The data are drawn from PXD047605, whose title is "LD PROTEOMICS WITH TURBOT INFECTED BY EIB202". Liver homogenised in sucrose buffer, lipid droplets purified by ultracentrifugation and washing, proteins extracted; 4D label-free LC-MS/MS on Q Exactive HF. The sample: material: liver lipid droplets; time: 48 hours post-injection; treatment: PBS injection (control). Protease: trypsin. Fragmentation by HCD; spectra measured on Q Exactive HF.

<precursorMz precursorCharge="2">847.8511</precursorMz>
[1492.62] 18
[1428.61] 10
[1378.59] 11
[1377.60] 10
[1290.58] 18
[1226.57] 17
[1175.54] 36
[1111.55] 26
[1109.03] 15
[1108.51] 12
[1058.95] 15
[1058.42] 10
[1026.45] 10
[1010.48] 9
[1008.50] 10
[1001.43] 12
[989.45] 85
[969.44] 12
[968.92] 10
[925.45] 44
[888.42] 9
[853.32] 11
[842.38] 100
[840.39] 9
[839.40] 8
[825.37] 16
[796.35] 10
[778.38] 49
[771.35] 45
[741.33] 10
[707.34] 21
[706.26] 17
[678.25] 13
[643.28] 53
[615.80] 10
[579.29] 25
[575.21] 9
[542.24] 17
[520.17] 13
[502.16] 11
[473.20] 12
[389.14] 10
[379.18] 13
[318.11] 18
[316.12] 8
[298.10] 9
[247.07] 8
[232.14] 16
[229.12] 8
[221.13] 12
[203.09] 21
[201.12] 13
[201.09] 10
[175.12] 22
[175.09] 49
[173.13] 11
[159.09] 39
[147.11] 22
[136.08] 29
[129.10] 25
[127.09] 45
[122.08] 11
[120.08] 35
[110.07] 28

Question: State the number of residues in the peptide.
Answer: Its length is 14 residues.

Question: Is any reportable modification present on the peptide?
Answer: Reportable modification: yes; oxidation on M12.

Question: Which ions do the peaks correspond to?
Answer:
| m/z | ion |
|---|---|
| 175.12 | y1 +R |
| 232.14 | y2 +G |
| 379.18 | y3 +M[+15.9949] |
| 542.24 | y4 +Y |
| 643.28 | y5 +T |
| 771.35 | y6 +Q |
| 842.38 | y7 +A |
| 989.45 | y8 +F |
| 1175.54 | y9 +W |
| 1290.58 | y10 +D |
| 1377.60 | y11 +S |
| 1492.62 | y12 +D |
| 203.09 | b2 +AM |
| 318.11 | b3 +D |
| 520.17 | b5 +SD |
| 706.26 | b6 +W |
| 853.32 | b7 +F |
| 579.29 | y5-CH4SO |
| 707.34 | y6-CH4SO |
| 778.38 | y7-CH4SO |
| 825.37 | y7-NH3 |
| 925.45 | y8-CH4SO |
| 1226.57 | y10-CH4SO |
| 1428.61 | y12-CH4SO |
| 502.16 | b5-H2O |
| 175.09 | a2 |
| 678.25 | a6 |
| 247.07 | int(MD) |
| 120.08 | F immonium |
| 136.08 | Y immonium |
| 159.09 | W immonium |

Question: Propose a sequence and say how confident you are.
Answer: AMDSDWFAQTYM[+15.9949]GR, 0.99

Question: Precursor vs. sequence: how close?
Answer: The calculated m/z comes out at 847.8505, for an error of +0.7 ppm.